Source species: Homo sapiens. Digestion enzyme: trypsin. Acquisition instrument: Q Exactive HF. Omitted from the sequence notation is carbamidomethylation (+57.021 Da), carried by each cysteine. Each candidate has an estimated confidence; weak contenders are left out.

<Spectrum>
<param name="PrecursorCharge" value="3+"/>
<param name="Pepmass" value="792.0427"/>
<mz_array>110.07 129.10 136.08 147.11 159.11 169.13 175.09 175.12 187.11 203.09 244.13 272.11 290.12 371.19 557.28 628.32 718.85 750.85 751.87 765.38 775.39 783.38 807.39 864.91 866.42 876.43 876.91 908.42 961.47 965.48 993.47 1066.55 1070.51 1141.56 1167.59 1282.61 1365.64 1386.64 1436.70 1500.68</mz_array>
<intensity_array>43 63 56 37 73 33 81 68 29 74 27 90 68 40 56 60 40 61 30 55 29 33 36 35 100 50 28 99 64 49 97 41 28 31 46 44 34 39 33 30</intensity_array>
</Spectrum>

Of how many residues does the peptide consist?
The peptide has 23 residues.

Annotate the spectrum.
  110.07 immonium H
  159.11 int. SV-CO
  175.09 a2
  175.12 y1
  187.11 int. SV
  203.09 b2
  244.13 int. SVG
  272.11 b3-H2O
  290.12 b3
  557.28 y5
  628.32 y6
  718.85 y14-CH4SO 2+
  750.85 y14 2+
  765.38 y7
  775.39 y15-CH4SO 2+
  807.39 y15 2+
  864.91 y16 2+
  866.42 y8
  908.42 y17 2+
  961.47 y19-CH4SO 2+
  965.48 y9
  993.47 y19 2+
  1066.55 y10
  1167.59 y11
  1282.61 y12
  1365.64 y13-CH4SO
  1500.68 y14

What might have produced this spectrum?
MASVGLSDIAM(+15.99)DTTVTHATSHGR
Match probability: 0.99

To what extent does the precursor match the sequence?
The m/z should be 792.0424 in theory, so the error is +0.4 ppm.

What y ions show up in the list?
y1, y5, y6, y7, y8, y9, y10, y11, y12, y14, y15, y16, y17 and y19.